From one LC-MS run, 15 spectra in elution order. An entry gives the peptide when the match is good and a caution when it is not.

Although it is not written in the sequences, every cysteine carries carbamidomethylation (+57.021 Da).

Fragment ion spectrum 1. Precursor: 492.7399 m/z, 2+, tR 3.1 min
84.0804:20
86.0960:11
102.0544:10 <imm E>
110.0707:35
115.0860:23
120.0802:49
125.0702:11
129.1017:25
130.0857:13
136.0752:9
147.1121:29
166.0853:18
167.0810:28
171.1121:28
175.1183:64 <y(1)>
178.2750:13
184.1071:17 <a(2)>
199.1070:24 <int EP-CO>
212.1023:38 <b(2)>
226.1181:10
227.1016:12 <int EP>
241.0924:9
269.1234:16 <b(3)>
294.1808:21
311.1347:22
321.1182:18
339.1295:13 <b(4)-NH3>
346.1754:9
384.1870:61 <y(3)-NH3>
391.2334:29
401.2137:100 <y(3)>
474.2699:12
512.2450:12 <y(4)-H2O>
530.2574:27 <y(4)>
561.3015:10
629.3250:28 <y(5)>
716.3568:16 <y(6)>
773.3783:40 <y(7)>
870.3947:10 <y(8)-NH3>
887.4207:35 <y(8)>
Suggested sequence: PNGSVEPER
P(correct): 0.99
Calculated monoisotopic mass: 983.4672 Da
Bond coverage: 7 of 8
Measured neutral mass: 983.465 Da

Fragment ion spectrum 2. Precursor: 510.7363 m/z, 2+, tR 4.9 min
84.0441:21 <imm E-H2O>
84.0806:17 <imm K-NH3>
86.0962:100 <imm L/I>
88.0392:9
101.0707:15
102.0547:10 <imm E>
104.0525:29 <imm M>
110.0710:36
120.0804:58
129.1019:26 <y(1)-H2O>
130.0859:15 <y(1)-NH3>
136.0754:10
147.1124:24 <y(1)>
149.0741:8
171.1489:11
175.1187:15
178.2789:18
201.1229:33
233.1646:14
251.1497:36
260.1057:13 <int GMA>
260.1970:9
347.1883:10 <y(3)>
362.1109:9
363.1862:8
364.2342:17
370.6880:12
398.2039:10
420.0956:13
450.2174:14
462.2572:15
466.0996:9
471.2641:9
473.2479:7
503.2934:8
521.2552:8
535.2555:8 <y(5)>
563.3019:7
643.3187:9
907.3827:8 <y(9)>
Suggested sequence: IGGEEGMAEK
P(correct): 0.75
Measured neutral mass: 1019.458 Da

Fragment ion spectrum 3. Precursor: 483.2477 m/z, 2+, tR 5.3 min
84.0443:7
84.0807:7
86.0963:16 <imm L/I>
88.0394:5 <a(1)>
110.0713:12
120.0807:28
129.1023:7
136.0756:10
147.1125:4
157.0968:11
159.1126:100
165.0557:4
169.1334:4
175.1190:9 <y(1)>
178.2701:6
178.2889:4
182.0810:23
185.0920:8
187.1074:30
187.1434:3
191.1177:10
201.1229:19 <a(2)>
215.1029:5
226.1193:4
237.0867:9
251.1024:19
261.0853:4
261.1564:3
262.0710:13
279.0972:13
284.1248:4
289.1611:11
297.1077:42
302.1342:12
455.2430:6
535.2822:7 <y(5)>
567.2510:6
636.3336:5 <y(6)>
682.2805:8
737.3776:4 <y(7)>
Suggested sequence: DLTTGTTTR
P(correct): 0.80
Measured neutral mass: 964.481 Da

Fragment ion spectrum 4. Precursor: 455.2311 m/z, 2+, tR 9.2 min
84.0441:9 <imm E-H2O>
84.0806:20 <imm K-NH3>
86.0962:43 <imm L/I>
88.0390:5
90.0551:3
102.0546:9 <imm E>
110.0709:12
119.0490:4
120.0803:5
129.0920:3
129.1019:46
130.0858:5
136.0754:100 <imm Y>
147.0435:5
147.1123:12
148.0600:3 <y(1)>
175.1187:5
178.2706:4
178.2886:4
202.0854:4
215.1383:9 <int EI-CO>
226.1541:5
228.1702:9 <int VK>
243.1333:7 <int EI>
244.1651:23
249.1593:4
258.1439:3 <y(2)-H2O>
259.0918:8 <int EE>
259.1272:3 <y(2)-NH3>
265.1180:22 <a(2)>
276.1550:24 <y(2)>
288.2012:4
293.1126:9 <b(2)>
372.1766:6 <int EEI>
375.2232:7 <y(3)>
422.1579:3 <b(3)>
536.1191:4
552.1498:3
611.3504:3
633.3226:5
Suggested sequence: YEEIVKE
P(correct): 0.40
Measured neutral mass: 908.448 Da

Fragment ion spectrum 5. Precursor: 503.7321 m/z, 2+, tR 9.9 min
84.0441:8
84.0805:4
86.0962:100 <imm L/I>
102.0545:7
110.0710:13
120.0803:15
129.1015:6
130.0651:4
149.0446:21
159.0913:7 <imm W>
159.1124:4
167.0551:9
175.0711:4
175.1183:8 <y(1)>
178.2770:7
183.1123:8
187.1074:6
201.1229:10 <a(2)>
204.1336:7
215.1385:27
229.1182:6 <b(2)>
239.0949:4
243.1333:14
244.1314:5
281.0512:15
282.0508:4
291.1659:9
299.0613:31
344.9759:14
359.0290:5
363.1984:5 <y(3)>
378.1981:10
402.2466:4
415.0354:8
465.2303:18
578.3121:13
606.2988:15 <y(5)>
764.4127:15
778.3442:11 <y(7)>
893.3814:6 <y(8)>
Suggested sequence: LDGDGWTSR
P(correct): 0.80
Measured neutral mass: 1005.450 Da

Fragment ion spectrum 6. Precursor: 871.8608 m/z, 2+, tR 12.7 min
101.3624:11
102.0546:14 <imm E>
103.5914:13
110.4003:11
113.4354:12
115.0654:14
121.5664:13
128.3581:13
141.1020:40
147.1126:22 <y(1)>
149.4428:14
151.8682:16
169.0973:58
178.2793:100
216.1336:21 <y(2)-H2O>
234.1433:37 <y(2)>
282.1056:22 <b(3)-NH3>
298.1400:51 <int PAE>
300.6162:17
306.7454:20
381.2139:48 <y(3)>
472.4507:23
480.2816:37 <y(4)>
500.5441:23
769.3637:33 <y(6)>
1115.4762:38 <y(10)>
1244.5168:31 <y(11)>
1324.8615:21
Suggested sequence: NSPAEEGSSDCEVFSK
P(correct): 0.90
Calculated monoisotopic mass: 1741.7101 Da
Bond coverage: 7 of 15
Measured neutral mass: 1741.707 Da

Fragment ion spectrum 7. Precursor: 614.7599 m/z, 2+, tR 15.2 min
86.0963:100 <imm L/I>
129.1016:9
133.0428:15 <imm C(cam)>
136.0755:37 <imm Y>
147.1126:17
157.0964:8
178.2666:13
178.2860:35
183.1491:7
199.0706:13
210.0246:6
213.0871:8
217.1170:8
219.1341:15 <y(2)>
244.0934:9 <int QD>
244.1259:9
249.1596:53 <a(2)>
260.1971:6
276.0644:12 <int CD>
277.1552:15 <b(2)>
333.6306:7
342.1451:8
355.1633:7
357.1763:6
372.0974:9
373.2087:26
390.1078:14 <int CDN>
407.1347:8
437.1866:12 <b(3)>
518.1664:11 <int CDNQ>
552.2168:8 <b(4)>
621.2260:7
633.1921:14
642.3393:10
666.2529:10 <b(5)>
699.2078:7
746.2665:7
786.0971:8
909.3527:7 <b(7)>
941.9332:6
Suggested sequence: YICDNQDTIS
P(correct): 0.85
Calculated monoisotopic mass: 1227.5078 Da
Bond coverage: 6 of 9
Measured neutral mass: 1227.505 Da

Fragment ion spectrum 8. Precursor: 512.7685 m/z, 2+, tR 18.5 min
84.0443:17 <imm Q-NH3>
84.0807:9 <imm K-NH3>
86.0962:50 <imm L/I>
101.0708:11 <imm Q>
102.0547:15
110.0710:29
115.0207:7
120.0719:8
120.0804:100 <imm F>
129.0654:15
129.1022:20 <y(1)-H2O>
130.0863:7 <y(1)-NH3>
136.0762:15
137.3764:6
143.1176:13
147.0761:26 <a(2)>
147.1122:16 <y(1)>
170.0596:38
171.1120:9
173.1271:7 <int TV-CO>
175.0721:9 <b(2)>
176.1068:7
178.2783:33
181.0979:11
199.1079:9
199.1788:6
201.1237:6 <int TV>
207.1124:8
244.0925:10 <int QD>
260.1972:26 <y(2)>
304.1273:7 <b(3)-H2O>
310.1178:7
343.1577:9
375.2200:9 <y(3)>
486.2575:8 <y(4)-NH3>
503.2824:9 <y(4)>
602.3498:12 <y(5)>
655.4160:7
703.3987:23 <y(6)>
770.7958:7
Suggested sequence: SSFTVQDLK
P(correct): 0.99
Calculated monoisotopic mass: 1023.5237 Da
Bond coverage: 7 of 8
Measured neutral mass: 1023.522 Da

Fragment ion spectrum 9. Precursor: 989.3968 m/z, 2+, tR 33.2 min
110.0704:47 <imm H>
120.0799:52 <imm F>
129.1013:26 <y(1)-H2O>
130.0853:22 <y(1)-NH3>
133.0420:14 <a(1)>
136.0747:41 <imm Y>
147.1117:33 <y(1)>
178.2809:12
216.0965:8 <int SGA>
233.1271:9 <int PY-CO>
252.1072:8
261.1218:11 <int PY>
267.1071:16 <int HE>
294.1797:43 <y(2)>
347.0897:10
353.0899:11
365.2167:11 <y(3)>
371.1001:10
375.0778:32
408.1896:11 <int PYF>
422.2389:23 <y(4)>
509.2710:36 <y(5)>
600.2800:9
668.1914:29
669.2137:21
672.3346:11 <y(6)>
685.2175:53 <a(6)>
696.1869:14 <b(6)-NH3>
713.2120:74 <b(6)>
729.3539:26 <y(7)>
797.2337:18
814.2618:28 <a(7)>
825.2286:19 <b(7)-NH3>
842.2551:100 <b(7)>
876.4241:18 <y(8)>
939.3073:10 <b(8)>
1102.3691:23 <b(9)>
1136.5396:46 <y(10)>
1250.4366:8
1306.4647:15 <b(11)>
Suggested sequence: CACSN(-nh3)HEPYFGYSGAFK
P(correct): 0.55
Measured neutral mass: 1976.779 Da

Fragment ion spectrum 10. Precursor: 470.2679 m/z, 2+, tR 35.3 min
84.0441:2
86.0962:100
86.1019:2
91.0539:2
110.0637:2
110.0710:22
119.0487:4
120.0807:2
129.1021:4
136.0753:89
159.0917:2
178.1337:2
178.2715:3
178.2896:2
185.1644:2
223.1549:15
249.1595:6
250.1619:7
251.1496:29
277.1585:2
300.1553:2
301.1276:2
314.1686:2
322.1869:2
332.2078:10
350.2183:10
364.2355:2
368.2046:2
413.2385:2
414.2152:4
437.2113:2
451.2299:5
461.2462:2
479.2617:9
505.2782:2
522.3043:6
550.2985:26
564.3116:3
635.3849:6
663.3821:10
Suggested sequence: none found
Measured neutral mass: 938.521 Da

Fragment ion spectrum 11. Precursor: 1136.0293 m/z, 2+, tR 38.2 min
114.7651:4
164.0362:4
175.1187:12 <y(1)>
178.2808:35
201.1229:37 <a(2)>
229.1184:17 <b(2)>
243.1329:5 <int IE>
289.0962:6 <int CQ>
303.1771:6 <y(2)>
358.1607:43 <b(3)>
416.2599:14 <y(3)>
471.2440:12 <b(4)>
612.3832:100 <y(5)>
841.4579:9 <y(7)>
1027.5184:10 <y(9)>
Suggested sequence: N(deam)IELICQENEGENDPVLQR
P(correct): 0.98
Calculated monoisotopic mass: 2270.0485 Da
Bond coverage: 9 of 18
Measured neutral mass: 2270.044 Da

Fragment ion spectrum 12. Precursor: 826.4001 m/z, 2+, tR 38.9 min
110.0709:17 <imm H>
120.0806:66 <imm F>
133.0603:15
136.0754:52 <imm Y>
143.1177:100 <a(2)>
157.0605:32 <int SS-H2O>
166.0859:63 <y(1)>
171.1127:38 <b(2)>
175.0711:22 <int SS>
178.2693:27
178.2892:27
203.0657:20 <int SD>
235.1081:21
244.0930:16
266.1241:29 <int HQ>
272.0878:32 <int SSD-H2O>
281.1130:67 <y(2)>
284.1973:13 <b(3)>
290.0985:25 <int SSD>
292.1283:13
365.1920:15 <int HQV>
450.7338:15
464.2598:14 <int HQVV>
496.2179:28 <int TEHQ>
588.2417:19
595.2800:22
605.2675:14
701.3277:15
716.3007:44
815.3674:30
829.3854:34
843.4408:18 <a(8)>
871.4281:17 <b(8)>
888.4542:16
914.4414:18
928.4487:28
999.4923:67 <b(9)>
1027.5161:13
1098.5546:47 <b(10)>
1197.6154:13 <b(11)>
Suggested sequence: GILGYTEHQVVSSDF
P(correct): 0.99
Calculated monoisotopic mass: 1650.7890 Da
Bond coverage: 8 of 14
Measured neutral mass: 1650.786 Da

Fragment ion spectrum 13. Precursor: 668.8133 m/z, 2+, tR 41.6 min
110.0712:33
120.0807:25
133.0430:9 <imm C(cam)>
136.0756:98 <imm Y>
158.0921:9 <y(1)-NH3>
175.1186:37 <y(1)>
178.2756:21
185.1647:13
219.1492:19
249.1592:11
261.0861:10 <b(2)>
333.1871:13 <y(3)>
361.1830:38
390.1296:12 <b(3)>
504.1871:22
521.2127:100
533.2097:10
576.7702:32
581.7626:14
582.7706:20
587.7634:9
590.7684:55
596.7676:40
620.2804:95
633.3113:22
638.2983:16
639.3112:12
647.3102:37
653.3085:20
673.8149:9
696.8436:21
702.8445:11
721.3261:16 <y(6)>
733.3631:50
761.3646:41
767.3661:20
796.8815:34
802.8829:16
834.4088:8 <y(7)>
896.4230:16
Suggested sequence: D(-h2o)YELLCLDGTR
P(correct): 0.70
Measured neutral mass: 1335.612 Da

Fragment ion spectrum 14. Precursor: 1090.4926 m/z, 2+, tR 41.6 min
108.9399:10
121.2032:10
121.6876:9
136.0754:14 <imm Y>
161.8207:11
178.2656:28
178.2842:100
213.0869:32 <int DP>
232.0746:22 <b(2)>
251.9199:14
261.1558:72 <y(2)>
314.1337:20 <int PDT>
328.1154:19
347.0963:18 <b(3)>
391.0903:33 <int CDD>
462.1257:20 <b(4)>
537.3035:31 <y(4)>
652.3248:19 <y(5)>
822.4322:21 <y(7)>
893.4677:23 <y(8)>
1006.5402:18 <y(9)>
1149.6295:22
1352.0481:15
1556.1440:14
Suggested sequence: ACDDPDTEQAALAAVDYINK
P(correct): 0.90
Calculated monoisotopic mass: 2178.9739 Da
Bond coverage: 9 of 19
Measured neutral mass: 2178.971 Da

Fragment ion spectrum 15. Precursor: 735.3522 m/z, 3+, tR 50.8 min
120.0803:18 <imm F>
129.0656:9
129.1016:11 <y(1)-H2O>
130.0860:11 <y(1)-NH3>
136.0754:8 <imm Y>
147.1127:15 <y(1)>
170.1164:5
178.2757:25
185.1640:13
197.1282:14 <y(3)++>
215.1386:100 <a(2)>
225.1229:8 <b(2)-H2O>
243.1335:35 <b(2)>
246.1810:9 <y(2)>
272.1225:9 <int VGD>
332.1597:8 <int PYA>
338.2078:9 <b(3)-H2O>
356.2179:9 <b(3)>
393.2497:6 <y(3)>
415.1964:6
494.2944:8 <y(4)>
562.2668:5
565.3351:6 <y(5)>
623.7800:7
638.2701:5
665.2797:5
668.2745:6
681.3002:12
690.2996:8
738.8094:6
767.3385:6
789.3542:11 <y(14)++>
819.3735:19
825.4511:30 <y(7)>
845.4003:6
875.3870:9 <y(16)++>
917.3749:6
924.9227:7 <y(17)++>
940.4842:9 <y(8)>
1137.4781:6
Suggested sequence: EILVGDVGQTVDDPYATFVK plus a calcium ion in place of two protons (+37.947 Da), site not determined
P(correct): 0.90
Measured neutral mass: 2203.035 Da

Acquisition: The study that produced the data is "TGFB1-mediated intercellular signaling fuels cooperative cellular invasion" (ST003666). The origin of the sample is Homo sapiens. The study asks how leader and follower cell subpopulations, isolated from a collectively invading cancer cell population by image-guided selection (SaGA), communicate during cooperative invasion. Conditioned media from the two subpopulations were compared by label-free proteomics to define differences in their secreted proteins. The sample: material: conditioned medium; strain: leader subpopulation. The peptides come from proteins digested with trypsin. Peptides were fragmented with HCD and the spectra were recorded on Thermo Orbitrap Fusion Lumos Tribrid.